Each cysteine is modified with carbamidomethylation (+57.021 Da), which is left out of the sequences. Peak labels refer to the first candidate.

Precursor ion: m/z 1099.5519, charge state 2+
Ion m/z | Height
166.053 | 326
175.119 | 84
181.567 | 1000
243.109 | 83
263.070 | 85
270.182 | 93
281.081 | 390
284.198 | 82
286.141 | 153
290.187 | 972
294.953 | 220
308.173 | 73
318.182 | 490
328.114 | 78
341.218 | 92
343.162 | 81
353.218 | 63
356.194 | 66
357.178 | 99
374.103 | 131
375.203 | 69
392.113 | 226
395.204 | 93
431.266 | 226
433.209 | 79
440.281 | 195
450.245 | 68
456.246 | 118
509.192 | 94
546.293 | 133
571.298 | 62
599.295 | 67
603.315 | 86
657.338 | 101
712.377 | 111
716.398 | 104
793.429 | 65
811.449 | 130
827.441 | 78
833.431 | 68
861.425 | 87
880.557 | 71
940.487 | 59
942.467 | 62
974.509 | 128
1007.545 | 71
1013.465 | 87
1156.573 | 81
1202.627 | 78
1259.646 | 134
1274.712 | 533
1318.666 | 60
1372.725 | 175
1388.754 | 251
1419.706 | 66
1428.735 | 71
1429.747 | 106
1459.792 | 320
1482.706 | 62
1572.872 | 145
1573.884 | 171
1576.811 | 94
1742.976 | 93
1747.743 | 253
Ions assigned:
166.053 y1 +M[Oxidation]
281.081 y2 +D
509.192 y4 +VE
1482.706 y12
318.182 b2 +K[Acetyl]F
431.266 b3 +L
546.293 b4 +D
603.315 b5 +G
716.398 b6 +I
1202.627 b10
1372.725 b11 +K[Acetyl]
1429.747 b12 +G
1576.811 b13 +F
263.070 y2-H2O
392.113 y3-H2O
1156.573 y10-CH4SO
290.187 a2
286.141 internal-LDG
375.203 internal-K[Acetyl]GF
395.204 internal-SHK[Acetyl]
433.209 internal-FLDG
Assignment: K[Acetyl]FLDGIYVSHK[Acetyl]GFIVEDM[Oxidation] (prob. 90%)
Elemental formula: C102H152N22O30S; Calculated mass: 2197.0765 Da; Bond coverage: 12 of 17

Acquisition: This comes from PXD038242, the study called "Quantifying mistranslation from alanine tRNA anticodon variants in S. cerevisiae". The sample was sourced from Saccharomyces cerevisiae. Sample details: material: cells; medium: medium lacking leucine and uracil. Proteolysis: trypsin. Acquisition details: instrument Orbitrap Eclipse, fragmentation HCD.